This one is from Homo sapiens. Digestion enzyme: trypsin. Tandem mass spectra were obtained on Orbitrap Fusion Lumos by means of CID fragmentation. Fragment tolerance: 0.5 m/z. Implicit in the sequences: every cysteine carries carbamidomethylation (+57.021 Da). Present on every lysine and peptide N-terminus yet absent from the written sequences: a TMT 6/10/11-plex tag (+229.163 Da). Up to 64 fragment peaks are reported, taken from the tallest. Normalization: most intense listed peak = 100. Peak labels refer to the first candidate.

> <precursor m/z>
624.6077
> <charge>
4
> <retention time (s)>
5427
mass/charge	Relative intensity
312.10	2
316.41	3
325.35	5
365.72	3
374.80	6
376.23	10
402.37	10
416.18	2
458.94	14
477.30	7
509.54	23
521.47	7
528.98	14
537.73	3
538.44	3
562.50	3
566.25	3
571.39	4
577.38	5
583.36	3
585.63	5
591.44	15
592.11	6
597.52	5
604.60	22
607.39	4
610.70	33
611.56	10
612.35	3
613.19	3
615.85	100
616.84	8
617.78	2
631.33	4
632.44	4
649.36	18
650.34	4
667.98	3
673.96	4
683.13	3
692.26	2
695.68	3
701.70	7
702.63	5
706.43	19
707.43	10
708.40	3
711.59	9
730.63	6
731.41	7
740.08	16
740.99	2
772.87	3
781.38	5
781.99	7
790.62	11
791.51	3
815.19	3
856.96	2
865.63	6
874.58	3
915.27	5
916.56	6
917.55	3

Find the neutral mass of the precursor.
It is 2494.402 Da, since (m/z − 1.00728) × 4 gives that value.

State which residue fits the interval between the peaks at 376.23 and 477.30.
Subtraction gives 101.07, which matches the residue mass of threonine (T) (101.05).

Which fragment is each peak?
509.54 [b7++] | 706.43 [b4] | 649.36 [y4] | 740.08 [y13++] | 458.94 [b6++] | 790.62 [y14++] | 707.43 [b4 13C] | 402.37 [b5++] | 376.23 [y1] | 711.59 [y12++] | 477.30 [y2] | 916.56 [b6] | 650.34 [y4 13C] | 631.33 [y4-H2O] | 607.39 [b3] | 917.55 [b6 13C]

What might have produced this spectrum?
1. ITYVPITGGTPSMVTVDGTK, probability 0.99

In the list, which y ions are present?
y1, y2, y4, y12, y13 and y14.

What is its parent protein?
Tenascin (TNC, P24821), residues 1742 to 1761.

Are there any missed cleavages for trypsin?
No.